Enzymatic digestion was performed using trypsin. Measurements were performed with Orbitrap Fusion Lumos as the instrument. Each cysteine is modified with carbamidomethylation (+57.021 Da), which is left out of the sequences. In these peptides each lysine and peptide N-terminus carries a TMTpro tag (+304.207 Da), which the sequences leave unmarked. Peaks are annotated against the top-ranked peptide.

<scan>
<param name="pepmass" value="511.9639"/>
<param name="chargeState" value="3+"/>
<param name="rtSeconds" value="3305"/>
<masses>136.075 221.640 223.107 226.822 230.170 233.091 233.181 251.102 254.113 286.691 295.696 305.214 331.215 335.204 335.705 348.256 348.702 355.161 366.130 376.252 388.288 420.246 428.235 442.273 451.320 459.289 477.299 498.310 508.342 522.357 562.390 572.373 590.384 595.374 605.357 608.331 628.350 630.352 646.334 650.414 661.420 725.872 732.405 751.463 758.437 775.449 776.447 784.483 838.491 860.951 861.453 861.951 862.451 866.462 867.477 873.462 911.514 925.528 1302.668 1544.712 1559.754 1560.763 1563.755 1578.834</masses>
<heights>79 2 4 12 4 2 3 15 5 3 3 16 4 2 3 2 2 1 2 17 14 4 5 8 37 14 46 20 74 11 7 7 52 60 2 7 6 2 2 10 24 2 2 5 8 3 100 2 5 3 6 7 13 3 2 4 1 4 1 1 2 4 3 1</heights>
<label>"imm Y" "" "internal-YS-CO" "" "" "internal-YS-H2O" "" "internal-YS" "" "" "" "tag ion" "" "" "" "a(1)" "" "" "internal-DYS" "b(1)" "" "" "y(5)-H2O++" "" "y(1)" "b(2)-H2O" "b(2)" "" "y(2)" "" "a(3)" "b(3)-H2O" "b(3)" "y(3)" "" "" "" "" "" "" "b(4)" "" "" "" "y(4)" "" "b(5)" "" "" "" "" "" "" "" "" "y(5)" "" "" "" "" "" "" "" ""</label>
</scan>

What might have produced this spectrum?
{"ATLADYSGK": 0.99}

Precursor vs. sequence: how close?
Referenced to the computed m/z of 511.9638, the error is +0.2 ppm.